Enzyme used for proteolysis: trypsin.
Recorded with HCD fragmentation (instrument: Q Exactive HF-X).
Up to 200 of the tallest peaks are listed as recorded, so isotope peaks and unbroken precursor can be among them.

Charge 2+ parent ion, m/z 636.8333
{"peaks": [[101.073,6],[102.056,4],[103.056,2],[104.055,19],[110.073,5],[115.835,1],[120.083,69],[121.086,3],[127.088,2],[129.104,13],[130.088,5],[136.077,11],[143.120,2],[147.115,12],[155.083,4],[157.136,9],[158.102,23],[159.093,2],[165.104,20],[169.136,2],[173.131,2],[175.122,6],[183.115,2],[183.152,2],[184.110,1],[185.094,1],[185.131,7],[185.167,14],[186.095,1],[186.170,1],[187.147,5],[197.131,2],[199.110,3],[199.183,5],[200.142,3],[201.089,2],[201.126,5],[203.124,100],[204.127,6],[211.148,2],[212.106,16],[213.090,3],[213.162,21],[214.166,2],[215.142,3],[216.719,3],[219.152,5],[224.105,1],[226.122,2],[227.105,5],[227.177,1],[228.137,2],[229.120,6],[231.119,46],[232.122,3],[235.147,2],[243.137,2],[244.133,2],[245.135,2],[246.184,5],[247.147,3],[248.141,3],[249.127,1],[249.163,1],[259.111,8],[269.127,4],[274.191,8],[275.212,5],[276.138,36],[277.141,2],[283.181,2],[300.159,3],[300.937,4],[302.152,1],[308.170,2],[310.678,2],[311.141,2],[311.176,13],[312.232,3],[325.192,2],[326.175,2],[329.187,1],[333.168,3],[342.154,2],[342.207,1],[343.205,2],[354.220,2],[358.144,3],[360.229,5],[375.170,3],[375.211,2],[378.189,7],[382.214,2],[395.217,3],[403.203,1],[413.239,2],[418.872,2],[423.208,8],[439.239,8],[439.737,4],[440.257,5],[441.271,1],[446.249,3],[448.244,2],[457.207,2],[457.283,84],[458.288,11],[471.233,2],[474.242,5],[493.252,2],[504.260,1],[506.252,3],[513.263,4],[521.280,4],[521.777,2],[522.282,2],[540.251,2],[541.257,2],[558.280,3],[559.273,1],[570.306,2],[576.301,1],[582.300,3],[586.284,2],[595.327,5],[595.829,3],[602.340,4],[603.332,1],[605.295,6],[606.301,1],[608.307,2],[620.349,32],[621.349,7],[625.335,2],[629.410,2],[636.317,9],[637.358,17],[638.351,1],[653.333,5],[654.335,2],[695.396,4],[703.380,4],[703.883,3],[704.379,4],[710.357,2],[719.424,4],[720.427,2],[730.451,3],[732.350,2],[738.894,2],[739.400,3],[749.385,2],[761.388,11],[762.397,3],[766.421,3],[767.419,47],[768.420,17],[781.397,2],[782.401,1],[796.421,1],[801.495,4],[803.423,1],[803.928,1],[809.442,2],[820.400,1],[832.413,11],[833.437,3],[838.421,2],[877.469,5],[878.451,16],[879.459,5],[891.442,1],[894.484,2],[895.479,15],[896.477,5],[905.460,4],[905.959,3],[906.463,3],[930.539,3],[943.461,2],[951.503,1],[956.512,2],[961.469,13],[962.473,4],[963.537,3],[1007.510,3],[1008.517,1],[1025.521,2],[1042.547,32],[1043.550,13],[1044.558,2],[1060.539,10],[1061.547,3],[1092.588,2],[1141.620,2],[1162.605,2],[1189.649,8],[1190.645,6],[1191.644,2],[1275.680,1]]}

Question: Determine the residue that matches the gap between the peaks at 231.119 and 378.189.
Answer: The gap equals 147.070 and corresponds to phenylalanine (F), which has a residue mass of 147.068.

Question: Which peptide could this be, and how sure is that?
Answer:
1. MVFQFYPNVK 99%

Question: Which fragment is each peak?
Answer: 101.073 -> immonium Q | 104.055 -> immonium M | 120.083 -> immonium F | 121.086 -> immonium F+i | 129.104 -> y1-H2O | 130.088 -> y1-NH3 | 136.077 -> immonium Y | 147.115 -> y1 | 184.110 -> PN-CO internal | 203.124 -> a2 | 204.127 -> a2+i | 212.106 -> PN internal | 219.152 -> VF-CO internal | 231.119 -> b2 | 232.122 -> b2+i | 246.184 -> y2 | 247.147 -> VF internal | 248.141 -> FQ-CO internal | 276.138 -> FQ internal | 277.141 -> FQ internal+i | 310.678 -> y5²⁺ | 311.141 -> FY internal | 311.176 -> PNV internal | 343.205 -> y3-NH3 | 360.229 -> y3 | 375.170 -> YPN internal | 378.189 -> b3 | 423.208 -> FQF internal | 440.257 -> y4-NH3 | 448.244 -> y7²⁺ | 457.283 -> y4 | 458.288 -> y4+i | 474.242 -> YPNV internal | 506.252 -> b4 | 513.263 -> y8-NH3²⁺ | 522.282 -> VFQF internal | 620.349 -> y5 | 621.349 -> y5+i | 767.419 -> y6 | 768.420 -> y6+i | 878.451 -> y7-NH3 | 879.459 -> y7-NH3+i | 895.479 -> y7 | 896.477 -> y7+i | 1025.521 -> y8-NH3 | 1042.547 -> y8 | 1043.550 -> y8+i | 1044.558 -> y8+2i | 1141.620 -> y9
Another precursor seems to contribute: ETLEATGAAVALK (2+, m/z 637.36): 629.410 -> y7 | 730.451 -> y8 | 801.495 -> y9 | 930.539 -> y10